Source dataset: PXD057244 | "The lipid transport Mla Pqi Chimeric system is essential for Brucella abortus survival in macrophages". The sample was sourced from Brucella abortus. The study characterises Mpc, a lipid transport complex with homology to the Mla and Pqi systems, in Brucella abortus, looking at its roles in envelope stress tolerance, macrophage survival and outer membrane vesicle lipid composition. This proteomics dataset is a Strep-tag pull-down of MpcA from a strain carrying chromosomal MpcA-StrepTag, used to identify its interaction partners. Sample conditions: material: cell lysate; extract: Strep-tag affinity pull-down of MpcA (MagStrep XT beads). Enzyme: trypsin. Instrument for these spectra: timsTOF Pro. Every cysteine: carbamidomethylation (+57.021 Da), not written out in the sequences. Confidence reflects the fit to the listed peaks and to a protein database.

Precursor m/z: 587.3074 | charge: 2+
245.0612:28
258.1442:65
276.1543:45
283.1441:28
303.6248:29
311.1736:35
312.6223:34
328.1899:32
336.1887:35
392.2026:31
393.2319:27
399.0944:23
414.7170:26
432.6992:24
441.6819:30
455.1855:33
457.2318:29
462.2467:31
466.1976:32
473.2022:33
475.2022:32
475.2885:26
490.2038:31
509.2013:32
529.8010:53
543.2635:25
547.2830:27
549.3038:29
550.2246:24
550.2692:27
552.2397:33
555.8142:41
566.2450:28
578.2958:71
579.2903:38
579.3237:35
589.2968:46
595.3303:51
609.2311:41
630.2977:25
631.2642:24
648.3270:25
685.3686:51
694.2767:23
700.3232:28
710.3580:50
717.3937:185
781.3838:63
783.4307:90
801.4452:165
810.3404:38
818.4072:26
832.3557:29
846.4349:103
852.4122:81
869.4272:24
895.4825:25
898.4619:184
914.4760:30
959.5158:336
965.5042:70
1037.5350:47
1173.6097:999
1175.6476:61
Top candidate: HALAADLSYGR
Probability correct: 90%
Other contenders: nothing close
Calculated monoisotopic mass: 1172.5938 Da | Precursor error: +5.5 ppm | Cleavages seen: 5 of 10 | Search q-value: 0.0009 | Protein match: Branched-chain amino acid ABC transporter, ATP-binding protein (BruAb2_0279, Q579H1) | Species: Brucella abortus
Matched peaks:
245.0612:28 unassigned
258.1442:65 unassigned
276.1543:45 unassigned
283.1441:28 unassigned
303.6248:29 unassigned
311.1736:35 unassigned
312.6223:34 unassigned
328.1899:32 unassigned
336.1887:35 unassigned
392.2026:31 unassigned
393.2319:27 b4
399.0944:23 unassigned
414.7170:26 unassigned
432.6992:24 unassigned
441.6819:30 unassigned
455.1855:33 unassigned
457.2318:29 unassigned
462.2467:31 unassigned
466.1976:32 unassigned
473.2022:33 unassigned
475.2022:32 unassigned
475.2885:26 unassigned
490.2038:31 unassigned
509.2013:32 unassigned
529.8010:53 unassigned
543.2635:25 unassigned
547.2830:27 unassigned
549.3038:29 unassigned
550.2246:24 unassigned
550.2692:27 unassigned
552.2397:33 unassigned
555.8142:41 unassigned
566.2450:28 unassigned
578.2958:71 parent-H2O++
579.2903:38 b6
579.3237:35 unassigned
589.2968:46 unassigned
595.3303:51 y5
609.2311:41 unassigned
630.2977:25 unassigned
631.2642:24 unassigned
648.3270:25 unassigned
685.3686:51 unassigned
694.2767:23 unassigned
700.3232:28 unassigned
710.3580:50 y6
717.3937:185 unassigned
781.3838:63 y7
783.4307:90 unassigned
801.4452:165 unassigned
810.3404:38 unassigned
818.4072:26 unassigned
832.3557:29 unassigned
846.4349:103 unassigned
852.4122:81 y8
869.4272:24 unassigned
895.4825:25 unassigned
898.4619:184 unassigned
914.4760:30 unassigned
959.5158:336 unassigned
965.5042:70 y9
1037.5350:47 unassigned
1173.6097:999 parent
1175.6476:61 unassigned